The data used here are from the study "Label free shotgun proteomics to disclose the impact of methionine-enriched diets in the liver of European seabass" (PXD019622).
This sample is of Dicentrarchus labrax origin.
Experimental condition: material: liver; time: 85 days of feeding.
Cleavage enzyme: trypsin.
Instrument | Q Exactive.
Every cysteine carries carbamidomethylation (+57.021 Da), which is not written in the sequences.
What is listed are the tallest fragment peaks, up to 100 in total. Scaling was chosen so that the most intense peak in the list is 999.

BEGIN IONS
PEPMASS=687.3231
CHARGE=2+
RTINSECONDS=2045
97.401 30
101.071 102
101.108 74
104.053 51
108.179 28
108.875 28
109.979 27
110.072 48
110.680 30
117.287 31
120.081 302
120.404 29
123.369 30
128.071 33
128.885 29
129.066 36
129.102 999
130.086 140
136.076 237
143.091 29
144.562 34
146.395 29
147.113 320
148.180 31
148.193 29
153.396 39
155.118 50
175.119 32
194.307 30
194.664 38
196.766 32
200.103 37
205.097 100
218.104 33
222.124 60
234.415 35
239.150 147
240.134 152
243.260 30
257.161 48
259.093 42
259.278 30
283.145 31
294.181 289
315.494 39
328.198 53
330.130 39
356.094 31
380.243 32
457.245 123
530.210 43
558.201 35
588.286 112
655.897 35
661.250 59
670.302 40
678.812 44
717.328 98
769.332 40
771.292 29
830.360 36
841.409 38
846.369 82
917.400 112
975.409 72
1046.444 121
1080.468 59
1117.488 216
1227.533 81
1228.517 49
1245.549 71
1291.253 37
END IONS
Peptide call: KQAAEEEMYFK 0.99
Mods: none | Formula: C61H92N14O20S | Calculated monoisotopic mass: 1372.6333 Da | Share of listed intensity explained: 74% | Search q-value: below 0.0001 | Protein: ATPase inhibitor, mitochondrial (atp5if1b, A0A8P4KCX9) | Location: 51-61 | Protein's organism: Dicentrarchus labrax | Neutral mass: 1372.632 Da | Order not fixed by the main ion series: none
Peaks accounted for: {"Q immonium": 101.071, "a1": 101.108, "M immonium": 104.053, "F immonium": 120.081, "y1-H2O": 129.102, "y1-NH3": 130.086, "Y immonium": 136.076, "y1": 147.113, "internal QA": 200.103, "b2-H2O": 239.150, "b2-NH3": 240.134, "b2": 257.161, "internal EE": 259.093, "y2": 294.181, "b3": 328.198, "internal AEE": 330.130, "y3": 457.245, "y4": 588.286, "precursor-NH3++": 678.812, "y5": 717.328, "b7-NH3": 769.332, "y6": 846.369, "b8": 917.400, "y7": 975.409, "y8": 1046.444, "b9": 1080.468, "y9": 1117.488, "b10": 1227.533, "y10-NH3": 1228.517, "y10": 1245.549}